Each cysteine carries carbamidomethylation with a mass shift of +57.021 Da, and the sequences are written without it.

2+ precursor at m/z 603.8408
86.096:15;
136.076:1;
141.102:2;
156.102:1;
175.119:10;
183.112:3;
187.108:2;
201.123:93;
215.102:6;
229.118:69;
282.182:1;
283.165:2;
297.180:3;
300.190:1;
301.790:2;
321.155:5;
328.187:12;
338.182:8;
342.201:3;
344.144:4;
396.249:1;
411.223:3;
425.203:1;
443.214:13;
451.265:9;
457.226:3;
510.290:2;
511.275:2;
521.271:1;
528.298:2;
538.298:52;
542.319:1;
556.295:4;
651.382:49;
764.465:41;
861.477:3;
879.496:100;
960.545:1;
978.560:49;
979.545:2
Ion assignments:
ion	m/z
y1	175.119
y2	338.182
y3	451.265
y4	538.298
y5	651.382
y6	764.465
y7	879.496
y8	978.560
b2	229.118
b3	328.187
b4	443.214
b5	556.295
y2-17	321.155
y4-17	521.271
y7-18	861.477
y8-18	960.545
b4-18	425.203
a2	201.123
a3	300.190
internal VD-28	187.108
internal VD	215.102
internal DLL	342.201
L/I immonium	86.096
Y immonium	136.076
Proposed peptide: DLVDLLSLYR, 99%
PTMs: none; Monoisotopic mass: 1205.6656 Da; Error: +1.2 ppm; Matched intensity: 94%; Cleavages seen: 8 of 9; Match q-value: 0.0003; Measured neutral mass: 1205.667 Da; Cleavage: one end was not made by the enzyme

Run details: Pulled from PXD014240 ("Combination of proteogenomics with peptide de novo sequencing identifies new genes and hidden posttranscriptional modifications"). This sample is of Sordaria macrospora origin. Conditions of this sample: strain: R19027 (wild type); genotype: wild type; genome: PRJNA391581; material: mycelium; time: 7 days; medium: BMM liquid medium; method: trypsin digestion, pH 8. Protein cleavage by trypsin.